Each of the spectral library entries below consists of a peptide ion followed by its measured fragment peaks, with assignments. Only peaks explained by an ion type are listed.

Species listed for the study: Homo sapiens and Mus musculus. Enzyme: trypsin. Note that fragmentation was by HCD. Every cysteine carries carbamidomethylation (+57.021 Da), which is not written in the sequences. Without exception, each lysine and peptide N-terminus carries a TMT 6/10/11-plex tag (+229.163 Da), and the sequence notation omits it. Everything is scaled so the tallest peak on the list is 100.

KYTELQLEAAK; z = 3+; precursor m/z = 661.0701
136.075 / 5 (imm(Y))
230.170 / 100 (cleaved tag)
242.149 / 7 (internal-LQ)
294.217 / 8 (b1^2)
375.749 / 8 (b2^2)
376.275 / 67 (y1)
426.274 / 14 (b3^2)
447.312 / 45 (y2)
490.794 / 90 (b4^2)
518.349 / 61 (y3)
547.337 / 37 (b5^2)
587.427 / 11 (b1)
611.365 / 75 (b6^2)
647.392 / 53 (y4)
667.907 / 14 (b7^2)
668.406 / 20 (b7^2 13C)
732.431 / 13 (b8^2)
732.930 / 17 (b8^2 13C)
733.463 / 10 (b2-17)
760.475 / 28 (y5)
871.509 / 8 (y6-17)
888.531 / 10 (y6)
952.582 / 6 (a4)
953.580 / 6 (a4 13C)
980.577 / 16 (b4)
1093.663 / 9 (b5)
1221.723 / 7 (b6)
Assignment confidence: 99%

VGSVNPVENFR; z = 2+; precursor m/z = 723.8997
112.087 / 3 (imm(R-17))
120.081 / 5 (imm(F))
158.092 / 5 (y1-17)
169.134 / 9 (internal-PV-28)
175.119 / 26 (y1)
197.128 / 5 (internal-PV)
230.170 / 100 (cleaved tag)
301.243 / 23 (a1)
305.161 / 7 (y2-17)
311.171 / 3 (internal-VNP)
322.186 / 8 (y2)
326.169 / 5 (internal-PVE)
329.238 / 21 (b1)
386.259 / 8 (b2)
419.204 / 9 (y3-17)
436.229 / 17 (y3)
440.212 / 4 (internal-NPVE)
445.295 / 8 (a3)
473.292 / 20 (b3)
544.359 / 9 (a4)
572.358 / 17 (b4)
686.400 / 58 (b5)
715.379 / 5 (prec-17^2)
744.366 / 6 (y6-17)
761.389 / 14 (y6)
858.403 / 6 (y7-17)
875.430 / 5 (y7)
882.517 / 8 (b7)
974.507 / 5 (y8)
1011.556 / 7 (b8)
1061.531 / 4 (y9)
1118.549 / 24 (y10)
1125.599 / 4 (b9)
Assignment confidence: 99%